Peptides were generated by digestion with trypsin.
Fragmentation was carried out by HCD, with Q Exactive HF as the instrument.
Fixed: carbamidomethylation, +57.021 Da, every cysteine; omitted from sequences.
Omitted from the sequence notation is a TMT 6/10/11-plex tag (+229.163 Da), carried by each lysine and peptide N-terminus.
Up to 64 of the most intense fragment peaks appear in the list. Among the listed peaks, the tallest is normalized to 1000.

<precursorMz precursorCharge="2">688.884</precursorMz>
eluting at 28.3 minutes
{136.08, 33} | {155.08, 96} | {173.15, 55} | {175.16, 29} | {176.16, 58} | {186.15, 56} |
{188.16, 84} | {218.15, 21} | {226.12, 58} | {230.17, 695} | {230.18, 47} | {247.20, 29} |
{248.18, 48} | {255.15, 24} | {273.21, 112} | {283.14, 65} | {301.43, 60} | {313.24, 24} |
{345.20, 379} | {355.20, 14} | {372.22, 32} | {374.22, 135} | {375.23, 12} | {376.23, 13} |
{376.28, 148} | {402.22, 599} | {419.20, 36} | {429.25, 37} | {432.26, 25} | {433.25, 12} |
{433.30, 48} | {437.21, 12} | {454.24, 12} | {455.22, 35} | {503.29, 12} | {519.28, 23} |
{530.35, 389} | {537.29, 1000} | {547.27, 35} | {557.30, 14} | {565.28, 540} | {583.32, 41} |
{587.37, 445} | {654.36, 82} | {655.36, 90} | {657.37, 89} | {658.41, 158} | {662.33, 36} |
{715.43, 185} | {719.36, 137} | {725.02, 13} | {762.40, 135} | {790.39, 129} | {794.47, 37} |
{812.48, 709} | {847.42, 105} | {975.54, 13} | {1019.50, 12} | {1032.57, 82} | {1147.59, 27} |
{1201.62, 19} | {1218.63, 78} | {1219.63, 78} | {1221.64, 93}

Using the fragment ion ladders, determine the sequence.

A neutral mass of 1375.753 Da follows from the precursor at m/z 688.884 with charge 2+.

y ions: C-terminus first, starting mass water plus a proton (19.018):
y1 376.28: +357.26 = K(+229.16)
y2 433.30: +57.02 = G
y3 530.35: +97.05 = P
y4 587.37: +57.02 = G
y5 658.41: +71.04 = A
y6 715.43: +57.02 = G
y7 812.48: +97.05 = P
y8 975.54: +163.06 = Y
y9 1032.57: +57.03 = G
Mass difference, last y ion to MH+: 344.19 = D with the terminal +229.16

b ladder from the N-terminus, baseline proton = 1.007:
b1 345.20: +344.19 = D with the terminal +229.16
b2 402.22: +57.02 = G
b3 565.28: +163.06 = Y
b4 662.33: +97.05 = P
b5 719.36: +57.03 = G
b6 790.39: +71.03 = A
b7 847.42: +57.03 = G
Gap from the last b ion to MH+ - H2O: 511.33 = a gap that this step does not resolve

Peptide match DGYPGAGPGK; calc. mass 1375.750 Da.

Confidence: 0.99
Ion assignments: a3 at 537.29; y7 at 812.48; whole tag at 230.17; b2 at 402.22; b3 at 565.28; y4 at 587.37; y3 at 530.35; b1 at 345.20; y6 at 715.43; y5 at 658.41; y1 at 376.28; b5 at 719.36; a6 at 762.40; a2 at 374.22; b6 at 790.39; b7 at 847.42; PG internal at 155.08; y9 at 1032.57; PGAG internal at 283.14; PGA internal at 226.12; y2 at 433.30; b4 at 662.33; b3-H2O at 547.27; immonium Y at 136.08; y8 at 975.54; PGAGPG internal at 437.21